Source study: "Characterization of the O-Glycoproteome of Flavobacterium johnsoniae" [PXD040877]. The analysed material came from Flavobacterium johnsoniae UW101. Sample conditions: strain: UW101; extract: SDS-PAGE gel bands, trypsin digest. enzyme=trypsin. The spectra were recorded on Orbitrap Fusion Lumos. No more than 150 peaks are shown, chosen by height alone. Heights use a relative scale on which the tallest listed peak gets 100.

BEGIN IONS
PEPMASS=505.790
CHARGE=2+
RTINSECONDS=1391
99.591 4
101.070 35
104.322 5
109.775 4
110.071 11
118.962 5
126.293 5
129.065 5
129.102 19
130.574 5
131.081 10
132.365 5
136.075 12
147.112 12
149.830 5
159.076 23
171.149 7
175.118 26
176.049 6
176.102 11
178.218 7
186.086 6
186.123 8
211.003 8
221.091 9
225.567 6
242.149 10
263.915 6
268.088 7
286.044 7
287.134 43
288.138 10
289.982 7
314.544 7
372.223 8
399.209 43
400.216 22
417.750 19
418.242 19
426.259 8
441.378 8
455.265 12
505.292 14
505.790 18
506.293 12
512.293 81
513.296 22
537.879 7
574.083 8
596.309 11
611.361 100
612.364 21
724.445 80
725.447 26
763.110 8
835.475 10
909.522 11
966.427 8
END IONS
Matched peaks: 101.070 [imm. Q], 110.071 [imm. H], 131.081 [a2+], 159.076 [b2+], 175.118 [y1+], 186.086 [int GQ], 242.149 [int QL], 287.134 [b3+], 288.138 [b3+ isotope], 399.209 [y3+], 400.216 [y3+ isotope], 417.750 [y7-H2O++], 418.242 [y7-NH3++], 455.265 [y8++], 505.790 [prec++], 506.293 [prec++ isotope], 512.293 [y4+], 513.296 [y4+ isotope], 611.361 [y5+], 612.364 [y5+ isotope], 724.445 [y6+], 725.447 [y6+ isotope], 835.475 [y7-NH3+], 909.522 [y8+]
Shortlist:
#1 TGQLVLSHR [very strong, 99%]
PTMs: none
Elemental formula: C43H75N15O13
Monoisotopic mass: 1009.5669 Da
Share of listed intensity explained: 72%
Backbone bonds with an ion: 7 of 8
Taxon: Flavobacterium johnsoniae